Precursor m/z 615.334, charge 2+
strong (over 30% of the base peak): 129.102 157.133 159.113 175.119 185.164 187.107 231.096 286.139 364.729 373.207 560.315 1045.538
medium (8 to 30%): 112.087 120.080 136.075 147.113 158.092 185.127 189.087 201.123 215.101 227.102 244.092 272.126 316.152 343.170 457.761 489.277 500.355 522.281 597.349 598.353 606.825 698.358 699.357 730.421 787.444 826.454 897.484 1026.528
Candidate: AIGGGSGGIASINR (0.90)
Explained intensity: 35%
Bond coverage: 6 of 13
Precursor neutral mass: 1228.653 Da
Termini: one end was not made by the enzyme
Residues the ladder does not order: A1-I2, G3-S6, G8-I9, S11-N13
Marked peaks: [(112.087, "imm(R-NH3)"), (157.133, "a2"), (158.092, "y1-NH3"), (175.119, "y1"), (185.127, "b2"), (489.277, "y4"), (560.315, "y5"), (606.825, "p-NH3++"), (730.421, "y7"), (787.444, "y8"), (1045.538, "y12")]

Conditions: Enzyme used for proteolysis: trypsin. Which instrument and fragmentation? Q Exactive and HCD.